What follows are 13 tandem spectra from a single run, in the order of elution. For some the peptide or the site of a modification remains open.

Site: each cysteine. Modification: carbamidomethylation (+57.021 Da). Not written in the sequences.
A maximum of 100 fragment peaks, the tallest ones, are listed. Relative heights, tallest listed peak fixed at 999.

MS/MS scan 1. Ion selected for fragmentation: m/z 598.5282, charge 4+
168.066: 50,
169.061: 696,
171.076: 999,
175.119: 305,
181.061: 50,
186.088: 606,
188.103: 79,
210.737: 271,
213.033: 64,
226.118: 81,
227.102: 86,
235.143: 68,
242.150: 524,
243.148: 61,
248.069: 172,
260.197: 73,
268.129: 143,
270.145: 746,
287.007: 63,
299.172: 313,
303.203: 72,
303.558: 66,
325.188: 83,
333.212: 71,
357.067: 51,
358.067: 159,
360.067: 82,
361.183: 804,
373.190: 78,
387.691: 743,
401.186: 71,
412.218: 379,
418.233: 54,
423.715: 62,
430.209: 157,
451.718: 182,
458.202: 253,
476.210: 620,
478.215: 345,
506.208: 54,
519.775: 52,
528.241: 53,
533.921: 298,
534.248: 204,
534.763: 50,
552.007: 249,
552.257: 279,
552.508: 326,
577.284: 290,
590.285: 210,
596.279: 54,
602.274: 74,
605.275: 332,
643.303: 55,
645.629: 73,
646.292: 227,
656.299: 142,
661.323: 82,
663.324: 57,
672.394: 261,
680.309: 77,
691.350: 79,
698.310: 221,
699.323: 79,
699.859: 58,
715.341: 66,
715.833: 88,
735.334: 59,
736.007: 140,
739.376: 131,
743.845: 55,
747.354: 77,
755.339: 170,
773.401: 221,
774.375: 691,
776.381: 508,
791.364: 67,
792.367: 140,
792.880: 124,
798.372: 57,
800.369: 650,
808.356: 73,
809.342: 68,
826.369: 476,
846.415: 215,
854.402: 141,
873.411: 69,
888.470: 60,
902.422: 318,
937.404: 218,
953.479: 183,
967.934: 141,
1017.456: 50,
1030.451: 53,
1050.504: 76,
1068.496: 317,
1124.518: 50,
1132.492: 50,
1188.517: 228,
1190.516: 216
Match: not identified

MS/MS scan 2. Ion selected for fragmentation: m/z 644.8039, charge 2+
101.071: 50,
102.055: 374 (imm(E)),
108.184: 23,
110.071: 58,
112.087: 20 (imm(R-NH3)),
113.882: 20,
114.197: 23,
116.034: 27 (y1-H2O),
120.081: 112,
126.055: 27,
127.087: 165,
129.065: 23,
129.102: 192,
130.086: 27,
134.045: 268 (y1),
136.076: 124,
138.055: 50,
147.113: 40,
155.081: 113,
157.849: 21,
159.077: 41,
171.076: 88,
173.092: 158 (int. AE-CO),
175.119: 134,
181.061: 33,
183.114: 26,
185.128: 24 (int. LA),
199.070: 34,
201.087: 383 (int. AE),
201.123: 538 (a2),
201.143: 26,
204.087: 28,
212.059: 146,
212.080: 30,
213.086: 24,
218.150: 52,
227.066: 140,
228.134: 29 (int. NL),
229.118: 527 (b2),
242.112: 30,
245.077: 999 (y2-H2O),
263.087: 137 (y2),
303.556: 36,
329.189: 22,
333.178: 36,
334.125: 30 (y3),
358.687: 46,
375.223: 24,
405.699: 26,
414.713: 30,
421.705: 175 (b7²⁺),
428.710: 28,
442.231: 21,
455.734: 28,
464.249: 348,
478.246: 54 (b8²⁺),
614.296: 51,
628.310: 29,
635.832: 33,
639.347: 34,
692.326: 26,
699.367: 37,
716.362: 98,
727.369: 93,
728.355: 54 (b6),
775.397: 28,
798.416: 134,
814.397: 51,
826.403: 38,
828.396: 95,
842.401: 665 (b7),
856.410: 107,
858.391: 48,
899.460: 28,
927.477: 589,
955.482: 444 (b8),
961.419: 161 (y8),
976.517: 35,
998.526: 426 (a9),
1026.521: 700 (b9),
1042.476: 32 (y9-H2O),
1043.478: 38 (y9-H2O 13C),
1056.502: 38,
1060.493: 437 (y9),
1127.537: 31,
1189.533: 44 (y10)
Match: VEVERDNLAED (confidence 0.99)
Mass error: -0.8 ppm | Organism: Homo sapiens

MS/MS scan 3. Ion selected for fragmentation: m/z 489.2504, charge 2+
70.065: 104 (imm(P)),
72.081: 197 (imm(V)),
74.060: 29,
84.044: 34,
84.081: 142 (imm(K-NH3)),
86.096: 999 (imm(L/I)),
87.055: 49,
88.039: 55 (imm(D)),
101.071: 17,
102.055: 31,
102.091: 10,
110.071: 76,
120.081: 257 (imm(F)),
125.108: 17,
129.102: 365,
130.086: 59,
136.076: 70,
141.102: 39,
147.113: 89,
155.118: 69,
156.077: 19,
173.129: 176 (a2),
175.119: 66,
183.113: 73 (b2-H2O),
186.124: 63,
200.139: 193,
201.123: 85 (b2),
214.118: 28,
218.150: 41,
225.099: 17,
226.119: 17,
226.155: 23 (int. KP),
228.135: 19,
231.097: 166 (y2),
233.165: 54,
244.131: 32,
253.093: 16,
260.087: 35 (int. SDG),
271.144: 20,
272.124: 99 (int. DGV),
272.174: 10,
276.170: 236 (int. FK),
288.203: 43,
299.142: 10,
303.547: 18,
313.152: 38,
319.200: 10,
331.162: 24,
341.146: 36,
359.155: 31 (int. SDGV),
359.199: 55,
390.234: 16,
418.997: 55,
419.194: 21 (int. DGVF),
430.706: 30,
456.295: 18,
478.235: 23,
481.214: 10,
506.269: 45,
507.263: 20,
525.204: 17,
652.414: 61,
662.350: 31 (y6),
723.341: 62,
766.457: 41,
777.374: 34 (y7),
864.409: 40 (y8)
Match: LSDGVFKPD (confidence 0.90)
Mass error: -0.3 ppm | Organism: Homo sapiens

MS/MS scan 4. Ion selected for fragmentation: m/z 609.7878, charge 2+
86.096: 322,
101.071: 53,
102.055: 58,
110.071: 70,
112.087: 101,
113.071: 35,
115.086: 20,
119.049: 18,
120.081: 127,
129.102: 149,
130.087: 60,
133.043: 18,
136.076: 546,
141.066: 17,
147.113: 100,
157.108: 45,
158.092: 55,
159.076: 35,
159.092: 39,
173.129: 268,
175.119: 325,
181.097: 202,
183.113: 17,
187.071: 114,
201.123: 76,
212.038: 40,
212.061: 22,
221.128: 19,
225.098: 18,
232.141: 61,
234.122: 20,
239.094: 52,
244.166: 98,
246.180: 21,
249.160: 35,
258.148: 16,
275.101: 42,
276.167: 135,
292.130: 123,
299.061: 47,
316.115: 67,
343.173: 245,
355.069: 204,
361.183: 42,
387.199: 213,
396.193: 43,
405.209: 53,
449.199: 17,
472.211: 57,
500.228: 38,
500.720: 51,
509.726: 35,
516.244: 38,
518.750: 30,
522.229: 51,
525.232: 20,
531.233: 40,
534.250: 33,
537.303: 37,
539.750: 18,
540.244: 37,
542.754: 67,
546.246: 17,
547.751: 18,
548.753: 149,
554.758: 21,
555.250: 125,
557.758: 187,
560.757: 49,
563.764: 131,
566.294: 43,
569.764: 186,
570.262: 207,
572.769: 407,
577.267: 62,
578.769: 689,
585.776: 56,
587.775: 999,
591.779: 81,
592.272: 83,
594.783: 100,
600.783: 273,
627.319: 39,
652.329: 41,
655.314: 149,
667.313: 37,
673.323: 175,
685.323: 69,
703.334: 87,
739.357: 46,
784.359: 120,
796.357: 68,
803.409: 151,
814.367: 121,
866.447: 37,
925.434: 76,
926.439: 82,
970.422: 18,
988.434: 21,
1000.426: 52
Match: unknown

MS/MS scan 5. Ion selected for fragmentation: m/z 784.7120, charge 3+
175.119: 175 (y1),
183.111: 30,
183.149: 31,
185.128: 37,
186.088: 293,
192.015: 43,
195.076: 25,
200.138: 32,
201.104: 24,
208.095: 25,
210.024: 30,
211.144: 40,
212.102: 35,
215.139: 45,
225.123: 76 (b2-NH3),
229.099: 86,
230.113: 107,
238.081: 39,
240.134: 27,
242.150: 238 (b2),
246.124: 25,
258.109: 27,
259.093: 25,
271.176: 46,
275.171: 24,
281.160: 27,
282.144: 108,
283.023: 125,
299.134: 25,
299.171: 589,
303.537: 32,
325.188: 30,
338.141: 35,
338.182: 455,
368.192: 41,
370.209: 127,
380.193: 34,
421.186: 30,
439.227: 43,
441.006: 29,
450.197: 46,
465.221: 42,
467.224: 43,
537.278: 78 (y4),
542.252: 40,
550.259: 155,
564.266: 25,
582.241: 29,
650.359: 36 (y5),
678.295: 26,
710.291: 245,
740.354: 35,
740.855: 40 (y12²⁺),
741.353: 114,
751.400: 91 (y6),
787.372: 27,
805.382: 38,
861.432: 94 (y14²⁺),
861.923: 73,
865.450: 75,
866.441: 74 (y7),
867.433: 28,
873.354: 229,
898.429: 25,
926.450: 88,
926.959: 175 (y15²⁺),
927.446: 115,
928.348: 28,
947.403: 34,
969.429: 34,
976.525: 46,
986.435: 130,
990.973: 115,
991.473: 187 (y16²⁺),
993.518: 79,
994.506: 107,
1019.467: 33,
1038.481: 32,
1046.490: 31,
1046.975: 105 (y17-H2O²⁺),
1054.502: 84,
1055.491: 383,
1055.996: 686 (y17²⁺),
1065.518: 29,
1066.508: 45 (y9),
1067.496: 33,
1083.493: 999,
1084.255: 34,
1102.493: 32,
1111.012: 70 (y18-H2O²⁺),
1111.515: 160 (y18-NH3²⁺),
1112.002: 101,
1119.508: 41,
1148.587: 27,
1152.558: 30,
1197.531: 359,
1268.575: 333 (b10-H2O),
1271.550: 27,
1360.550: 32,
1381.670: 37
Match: LQEEMLQREEAEN[Deamidated]TLQSFR (confidence 0.70); alternatively LQEEMLQ[Deamidated]REEAENTLQSFR (confidence 0.15)
Localization is not certain.
Organism: Homo sapiens

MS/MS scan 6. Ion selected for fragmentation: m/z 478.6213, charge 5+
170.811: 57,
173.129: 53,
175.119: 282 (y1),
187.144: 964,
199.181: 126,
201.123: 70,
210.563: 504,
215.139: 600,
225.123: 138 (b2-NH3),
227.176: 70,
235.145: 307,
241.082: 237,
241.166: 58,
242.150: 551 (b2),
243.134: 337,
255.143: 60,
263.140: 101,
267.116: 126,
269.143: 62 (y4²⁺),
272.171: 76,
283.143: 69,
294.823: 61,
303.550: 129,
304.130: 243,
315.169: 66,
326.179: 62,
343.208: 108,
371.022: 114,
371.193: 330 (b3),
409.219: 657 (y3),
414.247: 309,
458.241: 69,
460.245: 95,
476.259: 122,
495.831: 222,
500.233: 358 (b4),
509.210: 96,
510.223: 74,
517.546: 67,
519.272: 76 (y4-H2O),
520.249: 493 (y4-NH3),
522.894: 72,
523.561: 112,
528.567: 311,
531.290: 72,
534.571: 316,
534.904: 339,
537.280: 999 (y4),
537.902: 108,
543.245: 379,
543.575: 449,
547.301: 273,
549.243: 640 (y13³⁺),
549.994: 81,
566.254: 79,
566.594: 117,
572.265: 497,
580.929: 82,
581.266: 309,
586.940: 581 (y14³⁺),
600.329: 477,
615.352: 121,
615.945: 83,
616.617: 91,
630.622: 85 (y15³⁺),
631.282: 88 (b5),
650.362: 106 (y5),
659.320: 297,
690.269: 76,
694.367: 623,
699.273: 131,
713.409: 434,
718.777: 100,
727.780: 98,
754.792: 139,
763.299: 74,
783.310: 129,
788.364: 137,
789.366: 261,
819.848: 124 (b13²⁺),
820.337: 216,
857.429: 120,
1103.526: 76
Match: LQEEMLQREEAENTLQSFR with a calcium ion in place of two protons (+37.947 Da); the site is not settled (confidence 0.90)
Organism: Homo sapiens

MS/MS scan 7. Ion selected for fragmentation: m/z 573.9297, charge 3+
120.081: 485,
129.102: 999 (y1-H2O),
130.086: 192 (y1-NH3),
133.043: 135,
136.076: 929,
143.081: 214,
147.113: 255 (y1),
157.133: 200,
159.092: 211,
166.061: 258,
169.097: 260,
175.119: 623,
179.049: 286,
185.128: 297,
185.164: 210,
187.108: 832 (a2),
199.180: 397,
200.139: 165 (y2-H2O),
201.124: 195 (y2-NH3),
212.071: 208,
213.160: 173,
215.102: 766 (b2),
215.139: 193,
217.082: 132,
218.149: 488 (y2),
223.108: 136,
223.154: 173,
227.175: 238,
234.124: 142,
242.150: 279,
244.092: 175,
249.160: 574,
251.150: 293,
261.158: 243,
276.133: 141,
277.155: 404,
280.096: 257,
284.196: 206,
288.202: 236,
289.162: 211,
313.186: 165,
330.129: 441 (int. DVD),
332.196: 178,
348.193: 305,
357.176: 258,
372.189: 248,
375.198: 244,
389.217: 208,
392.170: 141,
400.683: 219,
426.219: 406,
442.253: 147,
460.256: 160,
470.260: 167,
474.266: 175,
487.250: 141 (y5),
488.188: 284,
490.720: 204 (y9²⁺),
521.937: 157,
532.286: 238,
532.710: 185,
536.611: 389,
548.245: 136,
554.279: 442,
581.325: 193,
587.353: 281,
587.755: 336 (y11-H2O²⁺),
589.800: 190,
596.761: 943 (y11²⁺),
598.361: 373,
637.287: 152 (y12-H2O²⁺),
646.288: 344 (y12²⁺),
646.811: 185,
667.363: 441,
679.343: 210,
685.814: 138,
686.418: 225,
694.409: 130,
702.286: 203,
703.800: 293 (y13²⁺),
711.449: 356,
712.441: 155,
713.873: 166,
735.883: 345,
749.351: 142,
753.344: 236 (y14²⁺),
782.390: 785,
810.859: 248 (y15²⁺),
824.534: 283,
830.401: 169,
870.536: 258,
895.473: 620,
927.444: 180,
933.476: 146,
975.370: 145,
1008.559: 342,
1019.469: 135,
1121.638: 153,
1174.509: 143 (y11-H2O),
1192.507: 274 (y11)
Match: VDVDVPDVNIEGPDAK and a calcium ion in place of two protons (+37.947 Da), position not fixed by the fragments (confidence 0.90)
Organism: Homo sapiens

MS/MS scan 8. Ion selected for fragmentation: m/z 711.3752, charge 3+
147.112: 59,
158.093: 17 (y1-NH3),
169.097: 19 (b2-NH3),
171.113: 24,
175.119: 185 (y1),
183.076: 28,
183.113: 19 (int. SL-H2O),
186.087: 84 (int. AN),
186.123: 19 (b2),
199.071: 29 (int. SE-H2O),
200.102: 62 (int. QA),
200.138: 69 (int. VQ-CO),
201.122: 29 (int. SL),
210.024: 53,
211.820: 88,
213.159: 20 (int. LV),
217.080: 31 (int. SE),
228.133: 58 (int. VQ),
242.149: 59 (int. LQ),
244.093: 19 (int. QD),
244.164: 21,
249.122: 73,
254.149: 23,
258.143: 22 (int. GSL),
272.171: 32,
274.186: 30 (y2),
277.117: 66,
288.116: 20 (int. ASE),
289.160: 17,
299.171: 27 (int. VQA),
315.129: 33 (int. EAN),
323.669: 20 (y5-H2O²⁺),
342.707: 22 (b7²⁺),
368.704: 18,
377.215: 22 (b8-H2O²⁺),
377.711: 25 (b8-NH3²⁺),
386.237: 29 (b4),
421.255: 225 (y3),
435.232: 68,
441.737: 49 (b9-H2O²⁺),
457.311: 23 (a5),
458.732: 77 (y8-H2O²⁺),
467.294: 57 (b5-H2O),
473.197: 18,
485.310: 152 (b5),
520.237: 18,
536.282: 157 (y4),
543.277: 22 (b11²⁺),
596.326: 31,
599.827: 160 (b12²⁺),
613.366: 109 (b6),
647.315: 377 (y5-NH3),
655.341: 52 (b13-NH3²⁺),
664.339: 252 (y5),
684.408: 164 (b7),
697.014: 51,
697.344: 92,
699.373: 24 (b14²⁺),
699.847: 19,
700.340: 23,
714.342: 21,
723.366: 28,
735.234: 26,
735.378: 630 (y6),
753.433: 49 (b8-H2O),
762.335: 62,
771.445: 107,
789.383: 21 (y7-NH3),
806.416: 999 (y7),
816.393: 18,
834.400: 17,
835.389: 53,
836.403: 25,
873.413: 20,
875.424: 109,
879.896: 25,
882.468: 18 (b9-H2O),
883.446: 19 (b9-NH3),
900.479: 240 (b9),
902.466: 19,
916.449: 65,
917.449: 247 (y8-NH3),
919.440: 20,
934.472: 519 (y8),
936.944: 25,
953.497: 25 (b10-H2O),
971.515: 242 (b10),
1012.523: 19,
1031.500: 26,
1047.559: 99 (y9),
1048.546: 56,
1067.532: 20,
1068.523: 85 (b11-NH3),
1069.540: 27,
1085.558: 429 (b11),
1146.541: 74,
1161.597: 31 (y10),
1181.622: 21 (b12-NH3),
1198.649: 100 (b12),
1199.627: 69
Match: KGSLVQASEANLQAAQDFVR (confidence 0.99)
Mass error: +0.7 ppm | Organism: Homo sapiens

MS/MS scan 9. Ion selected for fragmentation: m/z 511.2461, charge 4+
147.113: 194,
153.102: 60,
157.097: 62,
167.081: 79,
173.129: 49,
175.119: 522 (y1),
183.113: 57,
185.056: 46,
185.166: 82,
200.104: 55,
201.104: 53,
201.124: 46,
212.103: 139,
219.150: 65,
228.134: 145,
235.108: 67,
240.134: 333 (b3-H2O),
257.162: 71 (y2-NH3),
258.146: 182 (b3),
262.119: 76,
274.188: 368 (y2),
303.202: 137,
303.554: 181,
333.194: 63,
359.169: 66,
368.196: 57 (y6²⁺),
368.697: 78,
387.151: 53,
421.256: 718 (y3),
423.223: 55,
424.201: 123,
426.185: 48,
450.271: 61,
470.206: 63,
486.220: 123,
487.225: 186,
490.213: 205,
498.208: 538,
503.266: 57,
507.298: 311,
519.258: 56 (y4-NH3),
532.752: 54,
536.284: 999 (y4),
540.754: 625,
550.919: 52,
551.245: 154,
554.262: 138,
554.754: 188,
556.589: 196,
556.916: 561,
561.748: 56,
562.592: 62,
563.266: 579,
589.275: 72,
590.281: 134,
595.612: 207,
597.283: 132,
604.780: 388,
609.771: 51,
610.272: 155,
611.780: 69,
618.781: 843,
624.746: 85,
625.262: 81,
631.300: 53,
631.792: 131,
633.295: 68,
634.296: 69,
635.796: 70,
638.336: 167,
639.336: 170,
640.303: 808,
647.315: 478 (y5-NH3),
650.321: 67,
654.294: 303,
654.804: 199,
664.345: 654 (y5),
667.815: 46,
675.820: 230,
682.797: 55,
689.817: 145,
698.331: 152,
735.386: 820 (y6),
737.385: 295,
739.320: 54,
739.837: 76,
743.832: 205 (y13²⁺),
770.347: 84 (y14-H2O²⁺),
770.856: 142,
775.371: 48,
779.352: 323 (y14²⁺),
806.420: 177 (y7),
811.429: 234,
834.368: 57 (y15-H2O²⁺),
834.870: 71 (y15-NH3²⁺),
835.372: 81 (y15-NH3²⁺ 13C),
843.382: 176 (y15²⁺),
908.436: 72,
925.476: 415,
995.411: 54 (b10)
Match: GSLVQASEANLQAAQDFVR, carrying a calcium ion in place of two protons (+37.947 Da) at an undetermined site (confidence 0.90)
Organism: Homo sapiens

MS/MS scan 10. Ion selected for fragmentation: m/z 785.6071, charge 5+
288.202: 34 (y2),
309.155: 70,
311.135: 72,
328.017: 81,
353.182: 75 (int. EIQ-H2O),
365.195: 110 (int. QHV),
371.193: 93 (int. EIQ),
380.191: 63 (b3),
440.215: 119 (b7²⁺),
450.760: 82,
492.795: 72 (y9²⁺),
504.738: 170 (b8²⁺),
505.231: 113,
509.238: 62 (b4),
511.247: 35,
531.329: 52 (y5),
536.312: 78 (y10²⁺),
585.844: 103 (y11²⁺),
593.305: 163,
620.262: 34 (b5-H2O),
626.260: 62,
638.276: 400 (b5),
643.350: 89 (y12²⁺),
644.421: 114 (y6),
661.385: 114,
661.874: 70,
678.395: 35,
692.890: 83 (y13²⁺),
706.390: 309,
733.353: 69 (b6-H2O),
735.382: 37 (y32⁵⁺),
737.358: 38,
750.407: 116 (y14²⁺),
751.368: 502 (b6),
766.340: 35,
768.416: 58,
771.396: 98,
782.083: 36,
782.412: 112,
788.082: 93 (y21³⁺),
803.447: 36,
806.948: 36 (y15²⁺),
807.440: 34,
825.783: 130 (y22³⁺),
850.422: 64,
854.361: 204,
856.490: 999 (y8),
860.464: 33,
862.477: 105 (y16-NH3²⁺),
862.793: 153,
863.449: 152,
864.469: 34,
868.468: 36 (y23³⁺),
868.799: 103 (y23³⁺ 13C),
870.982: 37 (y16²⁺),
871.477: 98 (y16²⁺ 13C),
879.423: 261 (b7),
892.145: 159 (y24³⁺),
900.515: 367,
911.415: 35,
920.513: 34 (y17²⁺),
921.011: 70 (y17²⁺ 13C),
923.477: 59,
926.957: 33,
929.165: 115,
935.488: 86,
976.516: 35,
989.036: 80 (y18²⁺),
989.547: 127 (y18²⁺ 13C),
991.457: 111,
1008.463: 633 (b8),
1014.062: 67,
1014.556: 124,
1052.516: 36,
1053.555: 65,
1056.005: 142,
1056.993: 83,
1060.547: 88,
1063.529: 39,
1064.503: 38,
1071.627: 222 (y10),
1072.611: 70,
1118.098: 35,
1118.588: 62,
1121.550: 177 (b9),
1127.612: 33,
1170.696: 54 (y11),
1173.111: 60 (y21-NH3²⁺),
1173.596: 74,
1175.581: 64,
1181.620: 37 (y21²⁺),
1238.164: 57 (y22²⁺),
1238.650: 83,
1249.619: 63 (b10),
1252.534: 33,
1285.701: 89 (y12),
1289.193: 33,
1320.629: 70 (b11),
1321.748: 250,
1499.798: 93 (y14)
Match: LHEEEIQELQAQIQEQHVQIDVDVSKPDLTAALR at M+1 (confidence 0.60); alternatively LHEEEIQELQAQ[Deamidated]IQEQHVQIDVDVSKPDLTAALR (confidence 0.15); alternatively LHEEEIQELQAQIQEQ[Deamidated]HVQIDVDVSKPDLTAALR (confidence 0.10)

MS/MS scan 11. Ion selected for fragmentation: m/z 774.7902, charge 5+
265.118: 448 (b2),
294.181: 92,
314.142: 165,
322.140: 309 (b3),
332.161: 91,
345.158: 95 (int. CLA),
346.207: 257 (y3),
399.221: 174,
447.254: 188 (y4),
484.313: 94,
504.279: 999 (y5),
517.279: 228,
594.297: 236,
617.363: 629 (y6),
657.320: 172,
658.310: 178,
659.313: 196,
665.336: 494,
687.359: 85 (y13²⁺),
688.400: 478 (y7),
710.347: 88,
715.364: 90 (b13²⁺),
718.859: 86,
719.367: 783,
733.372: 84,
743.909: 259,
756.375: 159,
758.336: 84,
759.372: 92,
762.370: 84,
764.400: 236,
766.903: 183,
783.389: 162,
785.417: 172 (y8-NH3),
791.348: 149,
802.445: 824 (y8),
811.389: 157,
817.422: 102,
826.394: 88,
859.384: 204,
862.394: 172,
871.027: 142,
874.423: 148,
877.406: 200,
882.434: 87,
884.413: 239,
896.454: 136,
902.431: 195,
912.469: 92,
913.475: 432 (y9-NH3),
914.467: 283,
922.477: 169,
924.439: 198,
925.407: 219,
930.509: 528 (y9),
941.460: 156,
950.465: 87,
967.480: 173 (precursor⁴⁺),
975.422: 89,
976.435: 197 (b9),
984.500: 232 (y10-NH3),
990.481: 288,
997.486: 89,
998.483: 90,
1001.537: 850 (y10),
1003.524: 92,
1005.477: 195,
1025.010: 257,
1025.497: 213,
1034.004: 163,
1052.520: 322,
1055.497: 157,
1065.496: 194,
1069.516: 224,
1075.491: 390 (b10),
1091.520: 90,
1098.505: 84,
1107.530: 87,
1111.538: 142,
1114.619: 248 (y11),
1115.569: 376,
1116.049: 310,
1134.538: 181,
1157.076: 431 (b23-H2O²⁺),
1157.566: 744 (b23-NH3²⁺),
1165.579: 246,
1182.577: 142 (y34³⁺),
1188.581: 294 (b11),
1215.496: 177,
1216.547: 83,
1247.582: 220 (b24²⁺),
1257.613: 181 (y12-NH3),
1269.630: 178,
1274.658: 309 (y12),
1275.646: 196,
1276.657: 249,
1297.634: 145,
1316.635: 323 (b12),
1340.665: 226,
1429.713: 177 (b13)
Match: TYGLMDSHAVLQISSAKPSDAGTYVCLAQNALGTAQK at M+3 (confidence 0.98)
Organism: Homo sapiens

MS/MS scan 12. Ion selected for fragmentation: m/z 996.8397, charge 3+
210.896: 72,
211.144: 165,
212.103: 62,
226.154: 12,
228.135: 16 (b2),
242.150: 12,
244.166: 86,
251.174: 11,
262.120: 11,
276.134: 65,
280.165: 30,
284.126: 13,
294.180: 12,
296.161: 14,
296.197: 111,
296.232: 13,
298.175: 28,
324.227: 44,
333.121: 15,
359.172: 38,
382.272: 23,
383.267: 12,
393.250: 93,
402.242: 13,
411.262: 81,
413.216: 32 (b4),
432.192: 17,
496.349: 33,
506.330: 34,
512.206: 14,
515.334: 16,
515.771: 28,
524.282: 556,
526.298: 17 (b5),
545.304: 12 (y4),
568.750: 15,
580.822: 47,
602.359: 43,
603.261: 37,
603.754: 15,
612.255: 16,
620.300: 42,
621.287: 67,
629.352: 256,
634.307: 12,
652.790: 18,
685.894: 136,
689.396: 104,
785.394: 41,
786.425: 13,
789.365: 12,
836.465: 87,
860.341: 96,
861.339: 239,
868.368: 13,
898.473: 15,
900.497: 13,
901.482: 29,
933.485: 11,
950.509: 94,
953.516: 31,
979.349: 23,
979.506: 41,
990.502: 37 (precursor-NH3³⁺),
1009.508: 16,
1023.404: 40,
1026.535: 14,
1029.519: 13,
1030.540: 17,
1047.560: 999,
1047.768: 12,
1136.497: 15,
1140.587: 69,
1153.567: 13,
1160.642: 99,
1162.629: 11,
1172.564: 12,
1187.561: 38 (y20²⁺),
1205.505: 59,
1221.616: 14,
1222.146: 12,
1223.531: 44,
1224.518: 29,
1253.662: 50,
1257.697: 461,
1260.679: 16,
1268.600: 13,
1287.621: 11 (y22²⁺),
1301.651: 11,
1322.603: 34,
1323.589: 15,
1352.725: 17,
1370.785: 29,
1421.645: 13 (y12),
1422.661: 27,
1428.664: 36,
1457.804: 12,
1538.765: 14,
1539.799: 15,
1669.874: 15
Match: NLQGISSFRRGTFTDCALANMTEQIR at M+2 (confidence 0.30)

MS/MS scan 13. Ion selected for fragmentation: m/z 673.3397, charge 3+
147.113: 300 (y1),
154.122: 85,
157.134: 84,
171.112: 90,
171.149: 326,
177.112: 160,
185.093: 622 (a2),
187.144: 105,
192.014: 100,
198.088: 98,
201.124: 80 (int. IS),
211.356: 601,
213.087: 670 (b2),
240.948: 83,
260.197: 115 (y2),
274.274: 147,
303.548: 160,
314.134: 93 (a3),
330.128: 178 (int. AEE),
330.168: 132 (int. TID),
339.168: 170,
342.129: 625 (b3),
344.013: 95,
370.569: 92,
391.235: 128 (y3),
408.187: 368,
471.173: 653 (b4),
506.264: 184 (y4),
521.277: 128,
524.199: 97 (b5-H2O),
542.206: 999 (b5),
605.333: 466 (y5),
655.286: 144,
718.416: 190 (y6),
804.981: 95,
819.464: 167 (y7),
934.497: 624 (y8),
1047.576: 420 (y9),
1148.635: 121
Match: [Delta:H(2)C(2)]-DAEEAISQTIDTIVDMIK (confidence 0.90)
Mass error: +2.3 ppm | Organism: Homo sapiens

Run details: The sample material stems from Homo sapiens. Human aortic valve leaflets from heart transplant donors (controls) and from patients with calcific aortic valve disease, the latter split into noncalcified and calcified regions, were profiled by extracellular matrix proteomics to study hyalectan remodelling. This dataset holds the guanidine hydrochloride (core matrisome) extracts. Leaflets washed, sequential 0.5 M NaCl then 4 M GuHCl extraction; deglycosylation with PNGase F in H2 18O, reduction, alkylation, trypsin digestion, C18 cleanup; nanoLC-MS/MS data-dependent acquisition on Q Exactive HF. Recorded for this sample: material: aortic valve leaflet; extract: 4 M guanidine hydrochloride extract (core matrisome), deglycosylated. The digesting enzyme was trypsin. For these measurements the instrument was Q Exactive HF and fragmentation was done by HCD.